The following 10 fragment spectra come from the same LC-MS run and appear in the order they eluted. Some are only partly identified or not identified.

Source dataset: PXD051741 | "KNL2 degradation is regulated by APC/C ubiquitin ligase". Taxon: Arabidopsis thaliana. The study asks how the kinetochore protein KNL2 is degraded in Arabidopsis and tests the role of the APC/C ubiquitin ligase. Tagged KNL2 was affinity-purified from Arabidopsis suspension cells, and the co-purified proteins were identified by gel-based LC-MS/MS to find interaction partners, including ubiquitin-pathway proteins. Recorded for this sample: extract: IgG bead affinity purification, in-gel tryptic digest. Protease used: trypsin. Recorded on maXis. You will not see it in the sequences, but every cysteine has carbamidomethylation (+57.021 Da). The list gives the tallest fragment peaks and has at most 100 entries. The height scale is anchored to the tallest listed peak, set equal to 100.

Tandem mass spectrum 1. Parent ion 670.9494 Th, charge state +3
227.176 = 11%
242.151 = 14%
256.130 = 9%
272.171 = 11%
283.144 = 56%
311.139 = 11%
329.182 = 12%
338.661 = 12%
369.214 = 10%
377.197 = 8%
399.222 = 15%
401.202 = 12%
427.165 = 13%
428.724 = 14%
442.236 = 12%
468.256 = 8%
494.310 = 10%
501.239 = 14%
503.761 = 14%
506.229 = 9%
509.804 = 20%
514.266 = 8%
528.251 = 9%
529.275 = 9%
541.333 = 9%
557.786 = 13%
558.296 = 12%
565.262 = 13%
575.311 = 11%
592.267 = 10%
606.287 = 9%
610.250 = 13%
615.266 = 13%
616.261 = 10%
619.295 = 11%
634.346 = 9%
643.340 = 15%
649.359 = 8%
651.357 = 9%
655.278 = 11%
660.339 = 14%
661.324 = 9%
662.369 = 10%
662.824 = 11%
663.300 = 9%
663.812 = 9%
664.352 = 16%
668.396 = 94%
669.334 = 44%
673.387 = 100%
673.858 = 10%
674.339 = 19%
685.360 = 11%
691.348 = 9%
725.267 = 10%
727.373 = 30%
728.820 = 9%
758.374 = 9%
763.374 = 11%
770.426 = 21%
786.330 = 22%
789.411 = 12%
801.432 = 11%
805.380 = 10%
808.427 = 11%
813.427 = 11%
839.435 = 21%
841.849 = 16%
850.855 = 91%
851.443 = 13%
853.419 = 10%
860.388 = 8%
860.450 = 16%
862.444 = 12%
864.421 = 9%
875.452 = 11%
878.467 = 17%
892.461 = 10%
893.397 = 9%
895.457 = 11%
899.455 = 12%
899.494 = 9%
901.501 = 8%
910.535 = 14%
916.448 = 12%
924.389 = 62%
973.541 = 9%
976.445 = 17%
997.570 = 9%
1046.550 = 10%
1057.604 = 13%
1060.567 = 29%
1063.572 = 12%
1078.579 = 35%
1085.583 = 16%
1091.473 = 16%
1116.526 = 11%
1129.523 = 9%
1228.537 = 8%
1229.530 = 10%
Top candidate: YFEDEVHN[+0.9840]GNWDEVEK
Match confidence: 98%
Other possibilities: none found
Peak assignments:
a2	283.144
b2	311.139
y5	619.295
y12^2	728.820
y13^2	786.330
y6	805.380
y14-H2O^2	841.849
y14^2	850.855
y15^2	924.389
y8	976.445
y9	1091.473
y10	1228.537
y10 13C	1229.530

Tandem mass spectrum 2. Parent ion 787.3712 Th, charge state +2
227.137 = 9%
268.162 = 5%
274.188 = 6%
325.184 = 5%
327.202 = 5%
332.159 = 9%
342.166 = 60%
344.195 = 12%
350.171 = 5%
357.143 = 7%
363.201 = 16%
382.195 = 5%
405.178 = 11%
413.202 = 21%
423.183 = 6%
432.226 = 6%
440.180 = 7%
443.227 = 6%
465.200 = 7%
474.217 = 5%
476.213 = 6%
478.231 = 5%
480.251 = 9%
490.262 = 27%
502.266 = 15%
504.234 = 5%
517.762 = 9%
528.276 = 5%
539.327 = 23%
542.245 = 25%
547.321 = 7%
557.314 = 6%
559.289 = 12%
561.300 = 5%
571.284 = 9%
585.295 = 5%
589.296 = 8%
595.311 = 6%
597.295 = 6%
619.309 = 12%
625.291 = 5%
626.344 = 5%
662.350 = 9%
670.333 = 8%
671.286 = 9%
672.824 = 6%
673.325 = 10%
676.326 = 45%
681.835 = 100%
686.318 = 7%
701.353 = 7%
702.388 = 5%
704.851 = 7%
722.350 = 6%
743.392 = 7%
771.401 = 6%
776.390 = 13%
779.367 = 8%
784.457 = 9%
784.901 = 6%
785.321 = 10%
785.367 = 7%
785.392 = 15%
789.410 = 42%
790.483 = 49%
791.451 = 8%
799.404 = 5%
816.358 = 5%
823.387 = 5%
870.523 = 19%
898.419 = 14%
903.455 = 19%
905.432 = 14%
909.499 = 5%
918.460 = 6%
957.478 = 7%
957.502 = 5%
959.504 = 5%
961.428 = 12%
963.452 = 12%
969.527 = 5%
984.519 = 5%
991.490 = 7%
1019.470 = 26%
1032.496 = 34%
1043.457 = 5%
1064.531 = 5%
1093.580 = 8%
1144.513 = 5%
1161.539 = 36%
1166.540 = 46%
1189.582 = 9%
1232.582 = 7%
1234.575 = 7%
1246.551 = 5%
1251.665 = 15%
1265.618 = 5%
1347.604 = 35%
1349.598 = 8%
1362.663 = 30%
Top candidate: [+42.0106]-IADAEENLGESEVR
Match confidence: 90%
Other possibilities: none found
Peak assignments:
b2	227.137
y2	274.188
b3	342.166
b4	413.202
y8-H2O^2	443.227
y4	490.262
b5	542.245
y5	619.309
b6	671.286
y6	676.326
y7-H2O	771.401
y7	789.410
b8	898.419
y8	903.455
y9	1032.496
y10-NH3	1144.513
y10	1161.539
y11	1232.582
y12	1347.604

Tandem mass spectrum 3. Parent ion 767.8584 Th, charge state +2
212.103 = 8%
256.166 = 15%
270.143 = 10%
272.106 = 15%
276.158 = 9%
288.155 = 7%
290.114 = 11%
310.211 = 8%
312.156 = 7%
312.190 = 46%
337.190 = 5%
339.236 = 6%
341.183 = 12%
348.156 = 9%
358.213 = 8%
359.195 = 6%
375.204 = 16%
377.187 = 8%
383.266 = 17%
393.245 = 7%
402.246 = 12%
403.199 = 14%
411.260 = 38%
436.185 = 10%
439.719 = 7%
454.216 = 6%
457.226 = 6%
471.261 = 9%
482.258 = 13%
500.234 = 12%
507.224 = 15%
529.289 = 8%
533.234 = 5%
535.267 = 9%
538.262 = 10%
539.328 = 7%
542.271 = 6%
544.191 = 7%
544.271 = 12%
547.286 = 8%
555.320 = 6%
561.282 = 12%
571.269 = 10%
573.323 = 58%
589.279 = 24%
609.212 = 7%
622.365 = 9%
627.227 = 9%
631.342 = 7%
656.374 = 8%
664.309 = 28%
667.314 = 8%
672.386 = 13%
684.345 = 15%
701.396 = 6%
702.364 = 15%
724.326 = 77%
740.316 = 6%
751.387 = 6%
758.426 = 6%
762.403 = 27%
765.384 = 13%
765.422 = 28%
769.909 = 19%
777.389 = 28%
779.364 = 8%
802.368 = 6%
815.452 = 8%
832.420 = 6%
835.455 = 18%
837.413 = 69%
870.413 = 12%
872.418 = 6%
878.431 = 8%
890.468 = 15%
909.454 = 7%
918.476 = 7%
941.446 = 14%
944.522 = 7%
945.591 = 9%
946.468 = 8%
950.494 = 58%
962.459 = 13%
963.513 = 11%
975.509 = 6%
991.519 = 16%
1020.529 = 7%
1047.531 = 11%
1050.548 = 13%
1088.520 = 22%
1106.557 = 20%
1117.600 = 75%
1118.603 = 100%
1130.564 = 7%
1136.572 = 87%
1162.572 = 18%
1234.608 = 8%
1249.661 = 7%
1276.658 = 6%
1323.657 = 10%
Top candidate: [+42.0106]-EEGADTLIEQMTR
Match confidence: 35%
Other possibilities: none found
Peak assignments:
y4	535.267
b5	544.191
b6-H2O	627.227
y5	664.309
b7-H2O	740.316
y6	777.389
y7	890.468
y8	991.519
y9-H2O	1088.520
y9	1106.557
y11	1234.608

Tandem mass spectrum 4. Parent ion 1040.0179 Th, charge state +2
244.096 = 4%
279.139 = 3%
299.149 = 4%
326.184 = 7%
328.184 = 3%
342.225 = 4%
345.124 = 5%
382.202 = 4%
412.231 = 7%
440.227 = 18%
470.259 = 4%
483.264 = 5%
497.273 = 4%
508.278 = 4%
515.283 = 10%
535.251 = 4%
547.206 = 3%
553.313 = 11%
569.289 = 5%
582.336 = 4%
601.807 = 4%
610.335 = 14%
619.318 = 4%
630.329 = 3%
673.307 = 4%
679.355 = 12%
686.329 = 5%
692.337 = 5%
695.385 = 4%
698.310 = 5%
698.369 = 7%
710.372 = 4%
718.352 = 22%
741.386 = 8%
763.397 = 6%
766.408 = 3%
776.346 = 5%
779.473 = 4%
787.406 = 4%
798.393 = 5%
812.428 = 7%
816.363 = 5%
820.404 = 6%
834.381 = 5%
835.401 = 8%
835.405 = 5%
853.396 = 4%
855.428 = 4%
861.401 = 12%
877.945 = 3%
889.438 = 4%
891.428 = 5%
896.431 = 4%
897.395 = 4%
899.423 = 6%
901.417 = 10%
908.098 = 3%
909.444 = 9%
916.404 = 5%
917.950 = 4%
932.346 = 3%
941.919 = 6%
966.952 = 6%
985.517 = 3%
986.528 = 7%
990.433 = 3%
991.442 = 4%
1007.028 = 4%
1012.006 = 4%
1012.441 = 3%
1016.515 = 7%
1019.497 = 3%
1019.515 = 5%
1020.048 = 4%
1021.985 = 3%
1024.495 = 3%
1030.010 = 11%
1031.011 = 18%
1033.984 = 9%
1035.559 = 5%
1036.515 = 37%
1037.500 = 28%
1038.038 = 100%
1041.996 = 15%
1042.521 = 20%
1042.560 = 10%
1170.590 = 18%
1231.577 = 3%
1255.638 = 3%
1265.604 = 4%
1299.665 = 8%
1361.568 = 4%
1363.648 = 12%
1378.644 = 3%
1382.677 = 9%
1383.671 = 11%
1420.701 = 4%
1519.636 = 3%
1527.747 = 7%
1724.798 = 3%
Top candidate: [+26.0157]-IWNLGSPDPNFTLDAHQK
Match confidence: 90%
Other possibilities: none found
Peak assignments:
b2	326.184
y3	412.231
b3	440.227
y4	483.264
b4	553.313
a5	582.336
b5	610.335
b6-H2O	679.355
y7	812.428
y15^2	820.404
b8-H2O	891.428
b8	909.444
b17^2	966.952
parent-H2O^2	1031.011
y10	1170.590
y12	1382.677
y12 13C	1383.671

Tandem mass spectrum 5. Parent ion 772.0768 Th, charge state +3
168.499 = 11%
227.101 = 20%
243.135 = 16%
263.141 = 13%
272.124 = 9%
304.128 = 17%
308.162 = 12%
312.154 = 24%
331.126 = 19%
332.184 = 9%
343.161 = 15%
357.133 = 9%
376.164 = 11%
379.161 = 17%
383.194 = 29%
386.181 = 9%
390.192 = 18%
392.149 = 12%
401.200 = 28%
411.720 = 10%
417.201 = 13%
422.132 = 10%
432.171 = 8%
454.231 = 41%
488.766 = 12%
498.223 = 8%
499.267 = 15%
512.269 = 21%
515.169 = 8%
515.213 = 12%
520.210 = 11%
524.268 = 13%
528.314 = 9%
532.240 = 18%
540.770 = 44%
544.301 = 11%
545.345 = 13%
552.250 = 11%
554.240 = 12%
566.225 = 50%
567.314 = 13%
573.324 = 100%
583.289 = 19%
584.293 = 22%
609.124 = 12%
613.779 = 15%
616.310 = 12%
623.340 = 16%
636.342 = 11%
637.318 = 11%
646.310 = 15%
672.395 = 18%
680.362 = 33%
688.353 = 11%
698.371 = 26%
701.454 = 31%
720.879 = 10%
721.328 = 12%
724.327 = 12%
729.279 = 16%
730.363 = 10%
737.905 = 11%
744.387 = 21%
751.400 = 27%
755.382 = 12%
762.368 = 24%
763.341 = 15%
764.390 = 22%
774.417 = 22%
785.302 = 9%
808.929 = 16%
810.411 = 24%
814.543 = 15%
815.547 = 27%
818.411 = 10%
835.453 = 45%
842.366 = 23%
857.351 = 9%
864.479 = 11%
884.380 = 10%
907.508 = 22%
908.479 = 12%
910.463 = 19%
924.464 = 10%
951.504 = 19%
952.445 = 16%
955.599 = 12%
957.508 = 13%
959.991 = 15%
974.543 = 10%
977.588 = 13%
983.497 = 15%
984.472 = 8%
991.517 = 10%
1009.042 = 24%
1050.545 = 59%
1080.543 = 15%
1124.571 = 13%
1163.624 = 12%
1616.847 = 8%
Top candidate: [+42.0106]-LSSAPSLPEVQLSQYVPSLEK
Match confidence: 35%
Other possibilities: none found
Peak assignments:
b2	243.135
b3-H2O	312.154
internal SSAP	343.161
internal SQY	379.161
b4-H2O	383.194
b4	401.200
internal PEVQ	454.231
internal PSLPE	524.268
internal PEVQL	567.314
y5	573.324
internal PSLPEV	623.340
y6	672.395
b7-H2O	680.362
b7	698.371
y13-H2O^2	751.400
y14^2	808.929
y7	835.453
b9	924.464
y17^2	957.508
y9	1050.545
y10	1163.624
y14	1616.847

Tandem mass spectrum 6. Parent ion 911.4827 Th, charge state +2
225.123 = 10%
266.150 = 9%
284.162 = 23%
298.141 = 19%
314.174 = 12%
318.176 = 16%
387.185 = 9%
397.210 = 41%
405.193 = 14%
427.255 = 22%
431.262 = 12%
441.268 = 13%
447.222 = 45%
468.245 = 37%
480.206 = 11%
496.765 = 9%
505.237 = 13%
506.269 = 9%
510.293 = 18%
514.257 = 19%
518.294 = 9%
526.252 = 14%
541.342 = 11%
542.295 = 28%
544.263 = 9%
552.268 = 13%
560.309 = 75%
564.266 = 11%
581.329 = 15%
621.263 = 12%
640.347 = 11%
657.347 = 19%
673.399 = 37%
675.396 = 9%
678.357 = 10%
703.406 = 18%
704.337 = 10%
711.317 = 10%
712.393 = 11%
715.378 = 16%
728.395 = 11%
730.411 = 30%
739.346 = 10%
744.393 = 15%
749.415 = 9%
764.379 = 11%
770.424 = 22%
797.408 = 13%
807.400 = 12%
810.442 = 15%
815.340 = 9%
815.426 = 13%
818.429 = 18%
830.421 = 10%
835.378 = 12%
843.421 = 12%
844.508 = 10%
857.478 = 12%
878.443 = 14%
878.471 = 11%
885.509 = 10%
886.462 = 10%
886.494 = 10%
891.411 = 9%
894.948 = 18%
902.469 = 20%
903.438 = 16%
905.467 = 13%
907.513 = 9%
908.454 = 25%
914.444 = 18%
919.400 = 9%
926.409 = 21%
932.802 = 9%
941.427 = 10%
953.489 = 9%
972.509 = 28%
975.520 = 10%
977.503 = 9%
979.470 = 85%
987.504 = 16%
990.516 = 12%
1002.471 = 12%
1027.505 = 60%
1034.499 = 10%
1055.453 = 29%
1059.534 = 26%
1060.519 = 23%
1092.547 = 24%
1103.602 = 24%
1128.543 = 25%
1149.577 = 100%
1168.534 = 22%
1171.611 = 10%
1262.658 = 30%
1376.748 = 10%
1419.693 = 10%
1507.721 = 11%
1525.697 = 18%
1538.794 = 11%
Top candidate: [+42.0106]-LQYLLGIDDSTATTLR
Match confidence: 40%
Other possibilities: none found
Peak assignments:
b2-H2O	266.150
b2	284.162
b3	447.222
internal QYLL	518.294
b4-H2O	542.295
b4	560.309
b5	673.399
b6-H2O	712.393
b6	730.411
y7	749.415
parent-H2O^2	902.469
y9	979.470
y10	1092.547
y11	1149.577
y12	1262.658
y14	1538.794

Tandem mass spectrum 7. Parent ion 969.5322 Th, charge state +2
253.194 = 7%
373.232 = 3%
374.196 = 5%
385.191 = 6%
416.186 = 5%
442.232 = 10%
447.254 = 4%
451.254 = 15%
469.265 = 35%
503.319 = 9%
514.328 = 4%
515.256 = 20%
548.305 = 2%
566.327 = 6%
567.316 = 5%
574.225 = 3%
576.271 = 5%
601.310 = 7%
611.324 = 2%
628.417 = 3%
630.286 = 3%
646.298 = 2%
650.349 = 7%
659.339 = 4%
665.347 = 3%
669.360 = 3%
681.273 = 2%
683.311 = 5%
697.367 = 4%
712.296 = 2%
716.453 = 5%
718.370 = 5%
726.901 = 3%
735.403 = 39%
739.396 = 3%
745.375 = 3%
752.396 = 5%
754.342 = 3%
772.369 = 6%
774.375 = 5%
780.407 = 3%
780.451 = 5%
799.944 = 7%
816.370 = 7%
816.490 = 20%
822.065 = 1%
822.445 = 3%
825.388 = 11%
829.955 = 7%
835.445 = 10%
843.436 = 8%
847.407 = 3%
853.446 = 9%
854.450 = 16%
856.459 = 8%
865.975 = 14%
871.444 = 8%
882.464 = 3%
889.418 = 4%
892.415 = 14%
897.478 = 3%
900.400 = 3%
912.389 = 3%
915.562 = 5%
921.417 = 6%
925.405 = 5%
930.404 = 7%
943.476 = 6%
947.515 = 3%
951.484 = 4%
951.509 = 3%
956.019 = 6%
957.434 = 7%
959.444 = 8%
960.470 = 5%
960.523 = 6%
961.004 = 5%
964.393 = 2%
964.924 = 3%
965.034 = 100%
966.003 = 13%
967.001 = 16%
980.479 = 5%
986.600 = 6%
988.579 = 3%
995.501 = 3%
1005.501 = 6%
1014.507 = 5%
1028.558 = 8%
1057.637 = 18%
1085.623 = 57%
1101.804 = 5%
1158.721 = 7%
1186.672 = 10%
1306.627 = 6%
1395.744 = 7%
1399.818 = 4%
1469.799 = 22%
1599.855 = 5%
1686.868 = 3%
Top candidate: [+26.0157]-LLSEPWTPESGLVTAALK
Match confidence: 40%
Other possibilities: none found
Peak assignments:
b2	253.194
b4-H2O	451.254
b4	469.265
y5	503.319
b5-H2O	548.305
b5	566.327
y14-NH3^2	726.901
y14^2	735.403
b6	752.396
b7-H2O	835.445
y16^2	843.436
b7	853.446
parent-H2O^2	960.523
y10	988.579
y11	1085.623
y12	1186.672
y14	1469.799

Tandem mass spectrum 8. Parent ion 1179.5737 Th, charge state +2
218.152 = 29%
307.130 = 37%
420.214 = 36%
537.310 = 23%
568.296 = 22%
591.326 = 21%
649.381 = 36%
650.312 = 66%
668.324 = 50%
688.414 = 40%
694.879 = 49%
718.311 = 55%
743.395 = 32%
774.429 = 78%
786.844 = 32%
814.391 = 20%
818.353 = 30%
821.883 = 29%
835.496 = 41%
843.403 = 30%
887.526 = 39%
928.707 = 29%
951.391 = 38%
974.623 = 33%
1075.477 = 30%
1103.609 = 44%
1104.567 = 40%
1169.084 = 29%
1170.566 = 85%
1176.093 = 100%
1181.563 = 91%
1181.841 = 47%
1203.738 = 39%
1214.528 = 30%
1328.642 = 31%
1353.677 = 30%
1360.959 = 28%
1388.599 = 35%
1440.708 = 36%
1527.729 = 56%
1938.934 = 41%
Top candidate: [+42.0106]-TYLFTYSSSYESLSLDQLAK
Match confidence: 85%
Other possibilities: none found
Peak assignments:
y2	218.152
b2	307.130
b3	420.214
b5-H2O	650.312
b5	668.324
y7	774.429
y8	887.526
y10	1103.609
parent-H2O^2	1170.566
y12	1353.677
y13	1440.708
y14	1527.729
y17	1938.934

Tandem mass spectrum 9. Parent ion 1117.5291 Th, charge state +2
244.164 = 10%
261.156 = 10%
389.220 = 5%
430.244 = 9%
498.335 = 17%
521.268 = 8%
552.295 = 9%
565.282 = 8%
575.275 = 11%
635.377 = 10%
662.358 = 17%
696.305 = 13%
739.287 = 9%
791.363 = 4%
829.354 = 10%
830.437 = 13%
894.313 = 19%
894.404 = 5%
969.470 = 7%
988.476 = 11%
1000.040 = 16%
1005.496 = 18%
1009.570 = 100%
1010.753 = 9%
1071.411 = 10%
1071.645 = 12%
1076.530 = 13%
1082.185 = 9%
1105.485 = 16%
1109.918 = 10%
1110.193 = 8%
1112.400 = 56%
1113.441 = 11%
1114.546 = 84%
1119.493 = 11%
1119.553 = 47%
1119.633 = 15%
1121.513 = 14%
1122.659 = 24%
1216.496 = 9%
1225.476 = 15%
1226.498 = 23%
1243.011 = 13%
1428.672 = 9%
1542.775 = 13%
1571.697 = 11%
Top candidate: [+42.0106]-VYDDEDDFALPEGVEPLLR
Match confidence: 40%
Other possibilities: none found
Peak assignments:
y4	498.335
y12-NH3^2	662.358
b7	894.313
y9	1009.570
b9	1112.400
y10	1122.659
b10	1225.476

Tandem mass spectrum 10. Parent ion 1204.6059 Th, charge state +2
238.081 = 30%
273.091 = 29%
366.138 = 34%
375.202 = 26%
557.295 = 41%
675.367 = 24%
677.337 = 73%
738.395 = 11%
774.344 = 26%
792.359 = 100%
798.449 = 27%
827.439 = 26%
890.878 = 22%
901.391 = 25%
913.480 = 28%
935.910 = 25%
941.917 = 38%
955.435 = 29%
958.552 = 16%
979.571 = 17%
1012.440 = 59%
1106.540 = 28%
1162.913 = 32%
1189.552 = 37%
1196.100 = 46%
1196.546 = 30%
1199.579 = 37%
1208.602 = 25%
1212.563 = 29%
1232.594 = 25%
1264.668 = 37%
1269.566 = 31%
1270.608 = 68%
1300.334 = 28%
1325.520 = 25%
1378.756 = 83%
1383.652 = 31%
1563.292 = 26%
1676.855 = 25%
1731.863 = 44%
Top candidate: INITDAAVDLLGSLGYDPNYGAR
Match confidence: 90%
Other possibilities: none found
Peak assignments:
b5	557.295
y6	677.337
y7-H2O	774.344
y7	792.359
b8	798.449
b9	913.480
y8	955.435
y9	1012.440
parent-NH3^2	1196.100
y11	1212.563
y12	1269.566
b14-H2O	1378.756
b17	1731.863